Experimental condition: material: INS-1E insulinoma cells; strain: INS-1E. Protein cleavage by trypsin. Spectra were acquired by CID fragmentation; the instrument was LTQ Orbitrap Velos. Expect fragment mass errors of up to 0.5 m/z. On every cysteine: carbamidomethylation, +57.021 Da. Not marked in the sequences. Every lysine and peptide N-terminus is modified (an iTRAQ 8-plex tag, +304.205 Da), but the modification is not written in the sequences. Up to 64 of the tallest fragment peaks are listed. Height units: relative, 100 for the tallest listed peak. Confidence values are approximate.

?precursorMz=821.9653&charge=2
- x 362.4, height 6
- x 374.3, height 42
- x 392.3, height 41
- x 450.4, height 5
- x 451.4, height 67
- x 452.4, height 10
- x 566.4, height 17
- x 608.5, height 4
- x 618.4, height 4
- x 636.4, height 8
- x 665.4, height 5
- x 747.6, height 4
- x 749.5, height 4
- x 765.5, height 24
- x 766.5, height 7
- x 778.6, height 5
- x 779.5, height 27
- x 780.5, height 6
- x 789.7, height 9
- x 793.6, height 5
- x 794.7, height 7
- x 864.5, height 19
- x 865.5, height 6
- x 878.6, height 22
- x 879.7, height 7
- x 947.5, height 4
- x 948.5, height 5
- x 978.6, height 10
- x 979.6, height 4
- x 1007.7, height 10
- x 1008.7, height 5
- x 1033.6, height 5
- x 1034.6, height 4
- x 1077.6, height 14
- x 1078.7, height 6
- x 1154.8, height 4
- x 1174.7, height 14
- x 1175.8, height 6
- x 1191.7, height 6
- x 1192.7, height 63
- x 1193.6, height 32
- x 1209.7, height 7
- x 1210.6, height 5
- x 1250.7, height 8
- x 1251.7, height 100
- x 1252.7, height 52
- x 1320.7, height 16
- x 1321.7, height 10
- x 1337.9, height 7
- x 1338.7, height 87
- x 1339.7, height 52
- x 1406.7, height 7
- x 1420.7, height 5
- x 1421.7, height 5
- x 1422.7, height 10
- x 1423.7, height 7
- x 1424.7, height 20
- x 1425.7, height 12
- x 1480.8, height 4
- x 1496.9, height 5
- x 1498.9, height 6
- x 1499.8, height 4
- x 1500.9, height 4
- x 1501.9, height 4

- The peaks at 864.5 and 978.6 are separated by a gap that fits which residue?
  A residue mass of 114.0, that of asparagine (N), matches the observed gap of 114.1.

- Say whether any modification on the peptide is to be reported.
  No, nothing to report.

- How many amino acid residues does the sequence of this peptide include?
  Its length is 9 residues.

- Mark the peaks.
  y1	451.4
y2	566.4
y3	665.4
y4	779.5
y5	878.6
y6	1007.7
y7	1154.8
y8	1251.7
b1	392.3
b3	636.4
b4	765.5
b5	864.5
b6	978.6
b7	1077.6
b8	1192.7
b3-H2O	618.4
b8-H2O	1174.7
a3	608.5
y1 isotope	452.4
b4 isotope	766.5
y4 isotope	780.5
b5 isotope	865.5
y5 isotope	879.7
b6 isotope	979.6
y6 isotope	1008.7
b7 isotope	1078.7
b8 isotope	1193.6
y8 isotope	1252.7

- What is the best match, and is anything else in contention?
  1. SPFEVNVDK	secure

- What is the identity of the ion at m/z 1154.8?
  Peak at m/z 1154.8, assigned y7: the last 7 residues (FEVNVDK), charge 1+.

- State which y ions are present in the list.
  y1, y2, y3, y4, y5, y6, y7 and y8.

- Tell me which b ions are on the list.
  b1, b3, b4, b5, b6, b7 and b8.

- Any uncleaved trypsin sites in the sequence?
  Zero.